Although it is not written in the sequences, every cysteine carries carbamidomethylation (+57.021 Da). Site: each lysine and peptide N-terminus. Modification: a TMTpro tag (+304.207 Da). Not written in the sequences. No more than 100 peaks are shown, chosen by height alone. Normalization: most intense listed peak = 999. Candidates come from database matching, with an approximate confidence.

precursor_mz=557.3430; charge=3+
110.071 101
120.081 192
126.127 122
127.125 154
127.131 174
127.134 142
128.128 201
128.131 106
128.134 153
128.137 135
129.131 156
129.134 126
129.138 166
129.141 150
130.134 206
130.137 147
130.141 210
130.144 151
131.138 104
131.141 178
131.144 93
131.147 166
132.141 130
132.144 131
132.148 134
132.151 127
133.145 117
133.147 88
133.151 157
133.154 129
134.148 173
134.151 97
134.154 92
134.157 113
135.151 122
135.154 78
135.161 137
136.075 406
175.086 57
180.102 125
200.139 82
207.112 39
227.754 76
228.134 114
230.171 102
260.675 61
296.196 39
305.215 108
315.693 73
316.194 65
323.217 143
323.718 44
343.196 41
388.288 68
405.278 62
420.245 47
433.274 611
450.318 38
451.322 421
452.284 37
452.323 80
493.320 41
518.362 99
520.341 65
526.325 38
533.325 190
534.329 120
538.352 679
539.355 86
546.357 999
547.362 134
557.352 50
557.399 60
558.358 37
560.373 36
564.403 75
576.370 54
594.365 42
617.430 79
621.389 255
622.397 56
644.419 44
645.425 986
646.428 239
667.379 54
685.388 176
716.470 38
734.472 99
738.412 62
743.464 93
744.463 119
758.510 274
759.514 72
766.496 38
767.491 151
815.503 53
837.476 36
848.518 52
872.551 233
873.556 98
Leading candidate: QIVINLM(ox)SK
Conf.: 0.99
Molecular formula: C62[13C]14H134N14[15N]4O20S | Share of listed intensity explained: 79% | Bonds covered: 8 of 8 | Source protein: Fidgetin-like protein 1 (FIGNL1, Q6PIW4) | Position in protein: 575-583 | Taxon: Homo sapiens | Observed mass: 1669.007 Da | Order taken from the database: none
Fragment matches: 546.36: b(2) | 645.43: b(3) | 538.35: y(2) | 433.27: b(1) | 451.32: y(1) | 758.51: b(4) | 621.39: y(3)-CH4SO | 646.43: b(3) isotope | 872.55: b(5) | 130.14: reporter ion | 130.13: reporter ion | 128.13: reporter ion | 131.14: reporter ion | 685.39: y(3) | 127.13: reporter ion | 134.15: reporter ion | 131.15: reporter ion | 129.14: reporter ion | 133.15: reporter ion | 129.13: reporter ion | 127.13: reporter ion | 128.13: reporter ion | 130.14: reporter ion | 129.14: reporter ion | 130.14: reporter ion | 127.13: reporter ion | 135.16: reporter ion | 128.14: reporter ion | 547.36: b(2) isotope | 132.15: reporter ion | 132.14: reporter ion | 132.14: reporter ion | 133.15: reporter ion | 132.15: reporter ion | 129.13: reporter ion | 135.15: reporter ion | 126.13: reporter ion | 133.15: reporter ion | 228.13: internal IN | 134.16: reporter ion | 305.22: cleaved tag | 128.13: reporter ion | 131.14: reporter ion | 734.47: y(4)-CH4SO | 518.36: a(2) | 873.56: b(5) isotope | 134.15: reporter ion | 131.14: reporter ion | 134.15: reporter ion | 133.15: reporter ion | 539.36: y(2) isotope | 200.14: internal IN-CO | 452.32: y(1) isotope | 617.43: a(3) | 135.15: reporter ion | 759.51: b(4) isotope | 520.34: y(2)-H2O | 405.28: a(1) | 260.68: y(2)-H2O^2+ | 622.40: y(3)-CH4SO isotope | 667.38: y(3)-H2O | 848.52: y(5)-CH4SO | 343.20: y(3)^2+

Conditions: The material is from Homo sapiens. The protein sample was treated with trypsin for digestion. The experiment used HCD for fragmentation.